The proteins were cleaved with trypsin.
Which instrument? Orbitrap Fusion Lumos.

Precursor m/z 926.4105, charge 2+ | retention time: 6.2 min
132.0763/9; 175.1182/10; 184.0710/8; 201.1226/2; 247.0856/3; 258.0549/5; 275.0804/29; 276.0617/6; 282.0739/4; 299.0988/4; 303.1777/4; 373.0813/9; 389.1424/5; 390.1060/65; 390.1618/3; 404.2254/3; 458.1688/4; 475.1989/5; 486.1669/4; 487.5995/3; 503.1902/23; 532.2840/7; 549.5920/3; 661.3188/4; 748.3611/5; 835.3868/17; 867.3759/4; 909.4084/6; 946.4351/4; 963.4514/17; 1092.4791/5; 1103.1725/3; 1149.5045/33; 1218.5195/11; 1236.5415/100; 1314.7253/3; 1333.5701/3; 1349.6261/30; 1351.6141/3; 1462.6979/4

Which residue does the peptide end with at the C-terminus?
It is arginine (R).

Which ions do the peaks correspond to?
175.1182: y1
201.1226: int IS
247.0856: a2
258.0549: b2-NH3
275.0804: b2
276.0617: int C[+57.0215]D
303.1777: y2
373.0813: b3-NH3
390.1060: b3
404.2254: y3
475.1989: a4
486.1669: b4-NH3
503.1902: b4
532.2840: y4
661.3188: y5
748.3611: y6
835.3868: y7
946.4351: y8-NH3
963.4514: y8
1092.4791: y9
1149.5045: y10
1218.5195: y11-H2O
1236.5415: y11
1349.6261: y12
1462.6979: y13

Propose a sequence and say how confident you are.
NC[+57.0215]DLISGEQSSEQTQR
Confidence: almost certain, 99%

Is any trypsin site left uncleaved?
None were missed.

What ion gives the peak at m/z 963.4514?
m/z 963.4514 corresponds to y8, i.e. the last 8 residues (QSSEQTQR), charge 1+.